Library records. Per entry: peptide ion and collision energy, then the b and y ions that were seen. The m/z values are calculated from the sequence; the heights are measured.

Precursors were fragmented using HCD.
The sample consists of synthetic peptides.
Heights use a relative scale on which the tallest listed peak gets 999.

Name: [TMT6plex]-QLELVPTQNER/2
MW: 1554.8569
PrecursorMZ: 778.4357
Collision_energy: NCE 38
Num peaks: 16
175.119 579 y1
304.162 80 y2
358.229 999 b1
418.204 70 y3
471.313 290 b2
546.263 50 y4
600.355 799 b3
647.311 30 y5
713.440 679 b4
744.363 480 y6
812.508 480 b5
843.432 130 y7
956.516 170 y8
1010.608 20 b7
1085.559 120 y9
1198.643 190 y10

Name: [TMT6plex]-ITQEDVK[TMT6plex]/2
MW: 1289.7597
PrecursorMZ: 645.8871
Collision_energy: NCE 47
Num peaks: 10
343.254 679 b1
376.276 999 y1
444.302 300 b2
475.344 849 y2
572.361 220 b3
590.371 310 y3
701.403 140 b4
719.414 190 y4
816.430 619 b5
948.520 130 y6

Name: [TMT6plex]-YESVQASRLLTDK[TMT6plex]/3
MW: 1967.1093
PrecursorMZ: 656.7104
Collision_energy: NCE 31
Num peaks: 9
376.276 999 y1
575.806 400 b8^2
592.350 400 y3
705.434 200 y4
723.927 200 y11^2
788.449 200 y12^2
796.928 999 b12^2
818.518 200 y5
836.435 200 b5

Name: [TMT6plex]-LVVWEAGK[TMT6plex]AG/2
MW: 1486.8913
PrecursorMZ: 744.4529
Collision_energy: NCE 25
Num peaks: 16
343.254 929 b1
442.323 999 b2
504.334 70 y3
541.391 969 b3
561.356 330 y4
632.393 529 y5
671.418 859 b8^2
706.937 749 b9^2
727.470 290 b4
761.435 430 y6
856.513 280 b5
927.550 120 b6
947.515 490 y7
984.572 40 b7
1046.583 390 y8
1145.652 260 y9

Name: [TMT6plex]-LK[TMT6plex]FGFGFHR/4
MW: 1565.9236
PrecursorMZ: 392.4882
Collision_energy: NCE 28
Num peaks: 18
156.593 70 y2^2
175.119 100 y1
230.127 60 y3^2
258.638 100 y4^2
312.178 240 y2
332.172 40 y5^2
343.254 10 b1
350.760 280 b2^2
360.682 10 y6^2
424.294 120 b3^2
452.805 999 b4^2
459.246 130 y3
516.268 300 y4
526.339 160 b5^2
554.850 350 b6^2
628.384 30 b7^2
663.336 20 y5
720.358 20 y6

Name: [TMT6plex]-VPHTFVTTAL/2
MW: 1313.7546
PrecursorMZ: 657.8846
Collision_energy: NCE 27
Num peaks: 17
132.102 24 y1
203.139 110 y2
304.187 73 y3
329.239 146 b1
405.234 110 y4
406.237 597 b5^2
455.771 999 b6^2
504.303 37 y5
506.295 536 b7^2
556.819 402 b8^2
563.350 146 b3
592.337 378 b9^2
664.398 85 b4
811.466 97 b5
910.535 146 b6
986.531 24 y9
1011.582 49 b7

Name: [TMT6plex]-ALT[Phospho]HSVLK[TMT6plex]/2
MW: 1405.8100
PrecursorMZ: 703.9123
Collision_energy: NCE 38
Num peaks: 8
301.207 889 b1
376.276 999 y1
406.763 60 y5^2
414.291 609 b2
489.360 589 y2
588.428 380 y3
675.460 779 y4
812.519 759 y5

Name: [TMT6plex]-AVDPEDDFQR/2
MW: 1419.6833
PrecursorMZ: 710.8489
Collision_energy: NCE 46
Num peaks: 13
175.119 639 y1
301.207 649 b1
303.178 90 y2
400.276 250 b2
450.246 599 y3
515.303 999 b3
565.273 280 y4
612.355 60 b4
680.300 80 y5
741.398 30 b5
856.425 50 b6
906.395 330 y7
971.452 60 b7

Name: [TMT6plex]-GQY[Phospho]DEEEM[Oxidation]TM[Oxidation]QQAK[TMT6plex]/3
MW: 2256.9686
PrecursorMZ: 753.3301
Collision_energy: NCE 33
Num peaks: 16
376.276 659 y1
425.736 160 y5^2
447.313 999 y2
476.260 70 y6^2
549.778 70 y7^2
575.371 619 y3
658.280 90 b3
703.430 609 y4
773.307 340 b4
850.465 110 y5
902.349 360 b5
951.513 120 y6
1031.392 500 b6
1160.435 589 b7
1307.470 200 b8
1408.518 40 b9

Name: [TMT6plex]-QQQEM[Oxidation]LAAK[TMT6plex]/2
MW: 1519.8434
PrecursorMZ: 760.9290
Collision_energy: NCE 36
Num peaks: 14
358.229 999 b1
376.276 856 y1
447.313 734 y2
486.287 591 b2
518.350 591 y3
614.346 387 b3
631.434 510 y4
743.389 877 b4
778.469 143 y5
890.424 143 b5
1003.508 204 b6
1074.545 306 b7
1145.582 143 b8
1163.629 82 y8